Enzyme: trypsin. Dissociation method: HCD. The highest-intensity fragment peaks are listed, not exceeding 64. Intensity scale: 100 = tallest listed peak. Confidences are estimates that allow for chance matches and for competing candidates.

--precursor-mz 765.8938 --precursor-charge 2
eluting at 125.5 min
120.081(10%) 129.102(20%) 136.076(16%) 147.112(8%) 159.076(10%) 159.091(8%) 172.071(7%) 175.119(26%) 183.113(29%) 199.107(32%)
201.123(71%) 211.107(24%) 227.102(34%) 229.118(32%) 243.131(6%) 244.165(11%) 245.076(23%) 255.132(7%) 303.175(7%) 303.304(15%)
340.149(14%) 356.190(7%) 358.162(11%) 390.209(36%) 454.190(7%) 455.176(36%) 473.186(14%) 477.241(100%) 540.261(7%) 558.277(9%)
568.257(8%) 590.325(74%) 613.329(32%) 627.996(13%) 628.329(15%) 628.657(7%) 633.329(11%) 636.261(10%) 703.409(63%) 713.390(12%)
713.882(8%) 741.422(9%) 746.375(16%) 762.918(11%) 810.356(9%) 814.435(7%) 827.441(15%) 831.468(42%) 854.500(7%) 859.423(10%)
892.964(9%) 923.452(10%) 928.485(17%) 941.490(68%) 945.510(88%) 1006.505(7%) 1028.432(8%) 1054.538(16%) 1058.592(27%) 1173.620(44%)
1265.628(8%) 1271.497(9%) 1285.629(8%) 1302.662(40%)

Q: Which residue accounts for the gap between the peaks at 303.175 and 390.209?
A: gap=87.034; residue=serine (S); residue mass=87.032

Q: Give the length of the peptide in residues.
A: Its length is 13 residues.

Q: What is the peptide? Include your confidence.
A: EVEDLNQLLSSQR - 0.99

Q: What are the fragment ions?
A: [(175.119, "y1"), (201.123, "a2"), (211.107, "b2-H2O"), (229.118, "b2"), (245.076, "internal-ED"), (303.175, "y2"), (340.149, "b3-H2O"), (356.190, "internal-LNQ"), (358.162, "b3"), (390.209, "y3"), (455.176, "b4-H2O"), (473.186, "b4"), (477.241, "y4"), (568.257, "b5-H2O"), (590.325, "y5"), (703.409, "y6"), (810.356, "b7-H2O"), (814.435, "y7-NH3"), (831.468, "y7"), (923.452, "b8-H2O"), (928.485, "y8-NH3"), (945.510, "y8"), (1054.538, "b9"), (1058.592, "y9"), (1173.620, "y10"), (1285.629, "y11-NH3"), (1302.662, "y11")]

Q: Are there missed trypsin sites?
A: Count: 0.